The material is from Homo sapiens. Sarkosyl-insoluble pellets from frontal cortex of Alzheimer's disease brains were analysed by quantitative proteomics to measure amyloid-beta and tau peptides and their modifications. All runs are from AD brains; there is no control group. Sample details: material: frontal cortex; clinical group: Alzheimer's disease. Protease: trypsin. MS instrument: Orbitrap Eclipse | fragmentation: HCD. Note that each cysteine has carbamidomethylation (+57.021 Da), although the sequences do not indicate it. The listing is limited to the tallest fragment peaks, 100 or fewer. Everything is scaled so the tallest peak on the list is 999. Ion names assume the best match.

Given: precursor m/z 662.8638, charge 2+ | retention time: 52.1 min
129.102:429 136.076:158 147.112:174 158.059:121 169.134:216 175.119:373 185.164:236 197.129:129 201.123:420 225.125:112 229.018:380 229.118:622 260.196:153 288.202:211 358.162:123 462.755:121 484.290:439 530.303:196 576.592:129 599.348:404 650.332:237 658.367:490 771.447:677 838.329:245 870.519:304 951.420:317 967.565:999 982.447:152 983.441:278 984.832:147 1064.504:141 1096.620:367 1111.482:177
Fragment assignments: y1 +R (175.119); y2 +I (288.202); y4 +NQ (530.303); y5 +Q (658.367); y6 +L (771.447); y7 +V (870.519); y8 +P (967.565); y8++ (484.290); y9 +E (1096.620); b2 +VE (229.118); b3 +E (358.162); a2 (201.123); internal-PV-CO (169.134); internal-PV (197.129)
Peptide: VEEPVLQNQIR
Match confidence: confident
Close rivals: none found
Matched intensity: 58% | Bond coverage: 8 of 10 | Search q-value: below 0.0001 | Species: Homo sapiens | Order not fixed by the main ion series: V1-E2, N8-Q9